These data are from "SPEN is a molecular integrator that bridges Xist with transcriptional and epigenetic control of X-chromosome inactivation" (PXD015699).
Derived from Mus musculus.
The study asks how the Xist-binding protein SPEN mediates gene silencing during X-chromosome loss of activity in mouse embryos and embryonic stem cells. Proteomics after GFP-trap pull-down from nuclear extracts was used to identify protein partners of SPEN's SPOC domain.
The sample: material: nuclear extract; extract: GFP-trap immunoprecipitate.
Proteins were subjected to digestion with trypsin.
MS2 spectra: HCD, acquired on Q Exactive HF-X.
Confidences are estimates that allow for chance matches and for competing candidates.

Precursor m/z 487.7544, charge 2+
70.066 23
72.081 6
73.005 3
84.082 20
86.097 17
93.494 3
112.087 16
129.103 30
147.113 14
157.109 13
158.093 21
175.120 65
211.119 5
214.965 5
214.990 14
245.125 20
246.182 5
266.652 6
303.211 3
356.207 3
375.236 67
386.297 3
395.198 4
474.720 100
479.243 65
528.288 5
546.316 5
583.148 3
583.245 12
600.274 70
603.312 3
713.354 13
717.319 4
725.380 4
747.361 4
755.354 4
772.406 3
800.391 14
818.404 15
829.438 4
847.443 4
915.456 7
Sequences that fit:
1. RAQEDISR (confident)
Mods: none | Elemental formula: C38H67N15O15 | Bond coverage: 6 of 7 | Measured neutral mass: 973.494 Da | Order taken from the database: E4-D5
Ion assignments: 86.097: imm(L/I), 112.087: imm(R-NH3), 157.109: y1-H2O, 158.093: y1-NH3, 175.120: y1, 211.119: b2-NH3, 245.125: y2-NH3, 356.207: b3, 375.236: y3, 479.243: parent-NH3++, 583.245: b5-NH3, 600.274: b5, 713.354: b6, 747.361: y6, 800.391: b7, 818.404: y7